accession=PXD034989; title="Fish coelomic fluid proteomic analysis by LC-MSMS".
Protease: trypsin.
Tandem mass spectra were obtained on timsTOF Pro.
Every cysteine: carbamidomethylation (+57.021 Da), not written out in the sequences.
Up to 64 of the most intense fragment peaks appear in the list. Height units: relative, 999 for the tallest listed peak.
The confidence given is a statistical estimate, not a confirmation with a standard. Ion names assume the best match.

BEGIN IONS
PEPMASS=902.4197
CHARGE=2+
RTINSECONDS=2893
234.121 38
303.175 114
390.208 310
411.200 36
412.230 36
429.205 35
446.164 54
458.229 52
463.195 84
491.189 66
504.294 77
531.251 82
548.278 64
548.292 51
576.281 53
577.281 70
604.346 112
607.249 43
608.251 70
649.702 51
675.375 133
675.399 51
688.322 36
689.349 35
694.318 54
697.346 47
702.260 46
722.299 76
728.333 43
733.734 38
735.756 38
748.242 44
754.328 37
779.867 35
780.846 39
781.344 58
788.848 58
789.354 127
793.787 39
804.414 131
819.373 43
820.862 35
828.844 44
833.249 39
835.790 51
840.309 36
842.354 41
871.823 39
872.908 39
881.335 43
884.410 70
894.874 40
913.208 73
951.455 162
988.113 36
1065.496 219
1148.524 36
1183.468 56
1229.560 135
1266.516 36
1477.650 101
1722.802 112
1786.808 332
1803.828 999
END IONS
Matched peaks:
303.18 → y3
390.21 → y4
604.35 → y6
675.38 → y7
804.41 → y8
951.46 → y9
1065.50 → y10
688.32 → y12^2
788.85 → y14^2
429.21 → b4
576.28 → b5
411.20 → b4-H2O
1183.47 → b10-NH3
548.28 → a5
1803.83 → prec
463.20 → internal NSNF
Leading candidate: LNSNFYNM(ox)EATISAGR
Certainty: 99%
Next best: -
Modified residues: oxidation on M8
Elemental formula: C76H118N22O27S
Monoisotopic mass: 1802.8257 Da
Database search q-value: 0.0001
From protein: LOW QUALITY PROTEIN: apolipoprotein Bb, tandem duplicate 1 (apobb.1, A0A6P6RLQ1)
Protein positions: 1302-1317